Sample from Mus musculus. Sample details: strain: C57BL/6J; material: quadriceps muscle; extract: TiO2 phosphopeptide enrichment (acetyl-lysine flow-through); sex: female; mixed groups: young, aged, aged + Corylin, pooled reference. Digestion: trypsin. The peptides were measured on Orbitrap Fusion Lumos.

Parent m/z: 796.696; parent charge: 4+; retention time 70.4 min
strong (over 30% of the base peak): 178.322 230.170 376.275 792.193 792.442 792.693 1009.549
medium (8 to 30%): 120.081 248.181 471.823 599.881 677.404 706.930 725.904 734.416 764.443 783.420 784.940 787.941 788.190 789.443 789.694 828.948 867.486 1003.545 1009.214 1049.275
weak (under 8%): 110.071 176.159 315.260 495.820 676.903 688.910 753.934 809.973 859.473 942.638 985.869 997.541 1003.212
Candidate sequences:
1. [+229.1629]-IK[+229.1629]LEQQVDDLEGSLEQEK[+229.1629]K[+229.1629] with a potassium ion in place of a proton (+37.956 Da); the site is not settled: tentative, 40%
Observed mass: 3182.755 Da
Identified fragments: intact tag 230.170; a1 315.260; y1 376.275; b4++ 471.823; y4++ 495.820; b6++ 599.881; y8++ 688.910; b8++ 706.930; b9++ 764.443; prec-H2O++++ 792.193; prec-NH3++++ 792.442; prec-NH3++++ iso1 792.693; y10++ 828.948; b4 942.638